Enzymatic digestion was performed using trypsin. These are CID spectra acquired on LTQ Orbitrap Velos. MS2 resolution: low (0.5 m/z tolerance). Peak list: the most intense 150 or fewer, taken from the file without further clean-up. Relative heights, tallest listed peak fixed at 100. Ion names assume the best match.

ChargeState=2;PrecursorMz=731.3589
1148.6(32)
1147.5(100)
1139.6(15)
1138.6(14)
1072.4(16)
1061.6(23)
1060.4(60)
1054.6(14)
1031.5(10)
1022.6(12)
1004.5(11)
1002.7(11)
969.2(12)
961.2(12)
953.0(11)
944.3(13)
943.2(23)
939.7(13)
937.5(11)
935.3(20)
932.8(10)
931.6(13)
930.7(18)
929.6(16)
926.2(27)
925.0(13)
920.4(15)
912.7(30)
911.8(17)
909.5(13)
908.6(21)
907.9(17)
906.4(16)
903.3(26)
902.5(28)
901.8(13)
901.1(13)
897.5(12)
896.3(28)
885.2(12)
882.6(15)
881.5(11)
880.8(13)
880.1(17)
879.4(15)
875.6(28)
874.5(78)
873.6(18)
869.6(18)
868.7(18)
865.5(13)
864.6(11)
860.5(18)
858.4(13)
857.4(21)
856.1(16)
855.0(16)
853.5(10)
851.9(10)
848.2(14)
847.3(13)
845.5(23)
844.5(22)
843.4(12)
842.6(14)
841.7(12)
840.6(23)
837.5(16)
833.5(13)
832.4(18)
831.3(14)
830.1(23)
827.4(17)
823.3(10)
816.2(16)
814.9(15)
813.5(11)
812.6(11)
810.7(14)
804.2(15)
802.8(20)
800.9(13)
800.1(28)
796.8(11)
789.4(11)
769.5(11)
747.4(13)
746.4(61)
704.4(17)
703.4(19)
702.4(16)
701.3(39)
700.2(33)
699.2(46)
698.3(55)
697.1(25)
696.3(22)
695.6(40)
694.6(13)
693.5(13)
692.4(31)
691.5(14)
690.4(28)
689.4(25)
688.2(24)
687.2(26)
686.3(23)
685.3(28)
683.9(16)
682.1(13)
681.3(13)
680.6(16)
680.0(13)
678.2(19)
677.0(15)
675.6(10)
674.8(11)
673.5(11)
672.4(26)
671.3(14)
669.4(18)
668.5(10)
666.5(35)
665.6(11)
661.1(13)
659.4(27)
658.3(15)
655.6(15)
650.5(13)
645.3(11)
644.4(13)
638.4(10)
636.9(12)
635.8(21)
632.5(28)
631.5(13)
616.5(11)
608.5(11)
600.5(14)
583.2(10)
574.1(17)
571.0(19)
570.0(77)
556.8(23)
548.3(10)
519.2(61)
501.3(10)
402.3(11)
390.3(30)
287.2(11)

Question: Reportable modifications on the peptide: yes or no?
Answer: Negative.

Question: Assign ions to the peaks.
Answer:
m/z 287.2: a4
m/z 390.3: y3
m/z 402.3: b5
m/z 519.2: y4
m/z 632.5: y5
m/z 698.3: b7-H2O
m/z 746.4: y6
m/z 747.4: y6 13C
m/z 874.5: y7
m/z 875.6: y7 13C
m/z 1054.6: b10-H2O
m/z 1060.4: y8
m/z 1061.6: y8 13C
m/z 1072.4: b10
m/z 1147.5: y9
m/z 1148.6: y9 13C

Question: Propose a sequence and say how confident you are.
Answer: GSGISWQNIESQR (confidence 99%)

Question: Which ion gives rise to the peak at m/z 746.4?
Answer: m/z 746.4 corresponds to y6, i.e. the last 6 residues (NIESQR), charge 1+.

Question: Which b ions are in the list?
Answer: b5 and b10.